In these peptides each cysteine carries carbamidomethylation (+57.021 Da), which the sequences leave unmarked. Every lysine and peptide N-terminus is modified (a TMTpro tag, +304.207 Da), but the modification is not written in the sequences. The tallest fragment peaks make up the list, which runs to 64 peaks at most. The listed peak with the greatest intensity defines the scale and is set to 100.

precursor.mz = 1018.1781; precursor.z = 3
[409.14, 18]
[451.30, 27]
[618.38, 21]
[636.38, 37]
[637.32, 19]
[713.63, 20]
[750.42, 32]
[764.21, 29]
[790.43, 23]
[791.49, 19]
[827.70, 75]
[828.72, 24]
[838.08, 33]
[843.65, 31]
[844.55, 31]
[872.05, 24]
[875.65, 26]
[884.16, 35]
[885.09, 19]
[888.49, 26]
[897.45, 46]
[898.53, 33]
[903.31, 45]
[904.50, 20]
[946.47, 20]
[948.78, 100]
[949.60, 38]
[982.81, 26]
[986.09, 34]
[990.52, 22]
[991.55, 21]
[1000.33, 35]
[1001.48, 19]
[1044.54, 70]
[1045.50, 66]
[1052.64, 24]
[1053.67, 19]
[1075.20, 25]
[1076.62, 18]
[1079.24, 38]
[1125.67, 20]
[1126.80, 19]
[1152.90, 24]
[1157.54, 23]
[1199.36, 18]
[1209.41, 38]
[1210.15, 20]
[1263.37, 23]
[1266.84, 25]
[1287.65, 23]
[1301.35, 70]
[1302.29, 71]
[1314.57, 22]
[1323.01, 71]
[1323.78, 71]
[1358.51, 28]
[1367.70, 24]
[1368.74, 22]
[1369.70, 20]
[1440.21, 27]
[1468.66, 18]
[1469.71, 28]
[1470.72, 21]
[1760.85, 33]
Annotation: 948.78 = b14++ | 827.70 = b12++ | 1323.01 = b20++ | 1044.54 = y8 | 897.45 = y7 | 1209.41 = b18++ | 636.38 = y5 | 884.16 = b13++ | 898.53 = y7 13C | 750.42 = y6 | 1358.51 = b21++ | 1440.21 = b22++ | 1052.64 = b7 | 790.43 = b5 | 1157.54 = y9 | 618.38 = b3 or y5-H2O | 637.32 = y5 13C | 1053.67 = b7 13C | 409.14 = y3
Rank 1: TVITADFDNDQELEIFFNNIAYR
Estimated probability: 0.99
Modifications: only the fixed ones; Mass error: -0.8 ppm; Protein: Cartilage acidic protein 1 (CRTAC1, Q9NQ79); Protein's organism: Homo sapiens; Precursor neutral mass: 3051.512 Da; Residues the ladder does not order: T1-A5, D6-F7, D8-E12, N19-I20

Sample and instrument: Sample: Homo sapiens. Sample conditions: material: retina (macular punch inferior to fovea); mixed in multiplex: post-mortem interval 12 h and 18 h, 7 donors; fraction: high pH fraction 26% acetonitrile. Enzyme: trypsin. These are CID spectra acquired on Orbitrap Eclipse. Fragment masses are of low resolution, good to about 0.5 m/z.